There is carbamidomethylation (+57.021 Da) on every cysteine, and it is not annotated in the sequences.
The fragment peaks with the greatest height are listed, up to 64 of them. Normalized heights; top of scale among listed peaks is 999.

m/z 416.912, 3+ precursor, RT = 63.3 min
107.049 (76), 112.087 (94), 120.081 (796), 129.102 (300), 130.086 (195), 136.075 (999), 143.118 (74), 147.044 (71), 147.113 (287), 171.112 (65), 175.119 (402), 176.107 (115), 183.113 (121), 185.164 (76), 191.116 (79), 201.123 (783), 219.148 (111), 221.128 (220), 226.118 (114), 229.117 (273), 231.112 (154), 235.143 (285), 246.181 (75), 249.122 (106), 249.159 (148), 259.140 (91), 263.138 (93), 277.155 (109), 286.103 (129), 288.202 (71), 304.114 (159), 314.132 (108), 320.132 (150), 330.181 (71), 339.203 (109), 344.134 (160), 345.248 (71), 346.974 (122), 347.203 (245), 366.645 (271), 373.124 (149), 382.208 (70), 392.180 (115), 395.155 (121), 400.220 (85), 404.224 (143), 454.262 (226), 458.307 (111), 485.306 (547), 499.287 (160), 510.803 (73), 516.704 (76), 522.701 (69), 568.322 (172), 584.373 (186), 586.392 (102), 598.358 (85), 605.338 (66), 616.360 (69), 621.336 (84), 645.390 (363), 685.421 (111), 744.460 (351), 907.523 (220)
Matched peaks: 129.102 y(1)-H2O+, 130.086 y(1)-NH3+, 136.075 imm Y, 147.113 y(1)+, 201.123 a(2)+, 229.117 b(2)+, 246.181 y(2)+, 345.248 y(3)+, 392.180 internal DLY, 400.220 internal VGKD, 454.262 y(8)++, 510.803 y(9)++, 568.322 y(10)++, 645.390 y(6)+, 744.460 y(7)+, 907.523 y(8)+
Sequence: IDLYVGKDVVK (very strong)
Modified residues: none | Formula: C58H97N13O17 | Matched intensity: 39% | Cleavages seen: 8 of 10 | Observed mass: 1247.714 Da | Residues whose order the peaks leave open: G6-D8

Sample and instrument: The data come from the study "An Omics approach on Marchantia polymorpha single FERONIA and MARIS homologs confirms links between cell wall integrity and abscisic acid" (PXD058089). The sample derives from Marchantia polymorpha. The sample: run type: fraction series; material: thallus with rhizoids; pooled conditions: Tak-1, Tak-2, Mpfer-1, Mpmri-1; extract: strong cation exchange fractionation; fraction: SCX fraction 7. The digestion used trypsin. Mass spectrometer: Q Exactive Plus. Fragmentation method: HCD.